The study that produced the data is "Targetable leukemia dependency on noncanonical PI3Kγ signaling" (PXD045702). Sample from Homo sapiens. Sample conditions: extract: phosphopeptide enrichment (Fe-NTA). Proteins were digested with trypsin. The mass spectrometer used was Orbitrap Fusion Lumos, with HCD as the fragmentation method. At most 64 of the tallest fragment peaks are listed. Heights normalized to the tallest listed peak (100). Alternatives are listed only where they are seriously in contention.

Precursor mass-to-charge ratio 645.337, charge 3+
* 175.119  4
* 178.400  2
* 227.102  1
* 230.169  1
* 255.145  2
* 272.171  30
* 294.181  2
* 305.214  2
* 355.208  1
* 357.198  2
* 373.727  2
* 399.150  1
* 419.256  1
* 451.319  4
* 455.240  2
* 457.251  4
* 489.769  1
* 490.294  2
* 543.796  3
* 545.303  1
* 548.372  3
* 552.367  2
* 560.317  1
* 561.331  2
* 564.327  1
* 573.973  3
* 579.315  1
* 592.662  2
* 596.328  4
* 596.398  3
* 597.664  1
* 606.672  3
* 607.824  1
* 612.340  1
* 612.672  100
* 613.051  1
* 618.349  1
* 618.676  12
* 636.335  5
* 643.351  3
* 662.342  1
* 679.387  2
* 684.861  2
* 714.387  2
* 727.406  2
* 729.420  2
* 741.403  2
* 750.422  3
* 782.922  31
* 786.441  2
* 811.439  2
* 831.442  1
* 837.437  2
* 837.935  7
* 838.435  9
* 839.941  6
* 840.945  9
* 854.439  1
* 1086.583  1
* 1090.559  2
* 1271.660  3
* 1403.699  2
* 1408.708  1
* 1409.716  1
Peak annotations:
- precursor-H3PO4+++, 612.672
- b14-H3PO4++, 782.922
- y2, 272.171
- b11++, 636.335
- y1, 175.119
- b8++, 543.796
- y8-H3PO4, 750.422
- b11, 1271.660
- b13++, 741.403
- y7-H3PO4, 679.387
- y12-H3PO4, 1090.559
- b5-NH3, 786.441
- b12++, 684.861
- intact tag, 305.214
- b4-NH3, 729.420
- y2-NH3, 255.145
- b4++, 373.727
- y3-H3PO4, 355.208
- b9++, 579.315
- b10++, 607.824
- b15-H3PO4++, 831.442
- b8, 1086.583
Potential peptides:
1) (+304.21)-VRGEGPGEAGGPLT(+79.97)PR, probability 90%
Mods: a TMTpro tag on the N-terminus and phosphorylation on T14
Formula: C73[13C]7H134N23[15N]2O28P
Theoretical neutral mass: 1932.9743 Da
Intensity explained: 64%
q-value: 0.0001
Protein match: ETS domain-containing transcription factor ERF (ERF, P50548)
Protein positions: 513-528
Order not fixed by the main ion series: V1-E4, G5-E8